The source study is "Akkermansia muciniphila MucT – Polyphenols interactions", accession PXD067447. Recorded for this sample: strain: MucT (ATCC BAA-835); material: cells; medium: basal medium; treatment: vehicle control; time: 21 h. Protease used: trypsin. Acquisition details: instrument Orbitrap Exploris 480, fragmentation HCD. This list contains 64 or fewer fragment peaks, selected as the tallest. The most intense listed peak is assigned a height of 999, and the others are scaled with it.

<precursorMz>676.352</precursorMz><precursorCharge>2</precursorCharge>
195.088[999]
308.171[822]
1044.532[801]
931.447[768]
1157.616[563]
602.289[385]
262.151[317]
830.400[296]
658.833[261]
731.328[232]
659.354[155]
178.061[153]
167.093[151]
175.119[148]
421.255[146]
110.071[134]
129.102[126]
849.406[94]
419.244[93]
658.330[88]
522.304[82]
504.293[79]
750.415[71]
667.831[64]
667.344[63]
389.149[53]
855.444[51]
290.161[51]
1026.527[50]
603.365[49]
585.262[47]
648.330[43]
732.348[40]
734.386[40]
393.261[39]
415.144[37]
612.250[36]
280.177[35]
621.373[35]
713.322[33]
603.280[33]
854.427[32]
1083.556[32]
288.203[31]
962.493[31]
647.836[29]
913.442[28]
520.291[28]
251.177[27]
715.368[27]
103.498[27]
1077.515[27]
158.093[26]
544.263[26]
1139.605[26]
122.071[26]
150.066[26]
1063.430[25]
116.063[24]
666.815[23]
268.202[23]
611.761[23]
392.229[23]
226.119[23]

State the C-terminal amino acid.
It is arginine (R).

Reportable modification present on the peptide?
No modification to report.

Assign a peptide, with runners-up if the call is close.
GHLLTVEPQDSR (near certain, 99%)

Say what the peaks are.
195.088 b2, 308.171 b3, 1044.532 y9, 931.447 y8, 1157.616 y10, 602.289 y5, 262.151 y2, 830.400 y7, 731.328 y6, 167.093 a2, 175.119 y1, 421.255 b4, 110.071 imm(H), 522.304 b5, 504.293 b5-H2O, 750.415 b7, 667.344 parent-H2O²⁺, 290.161 b3-H2O, 1026.527 y9-H2O, 603.365 b6-H2O, 585.262 y5-NH3, 393.261 a4, 280.177 a3, 621.373 b6, 713.322 y6-H2O, 647.836 y11²⁺, 913.442 y8-H2O, 158.093 y1-NH3, 1139.605 y10-H2O, 226.119 internal-PQ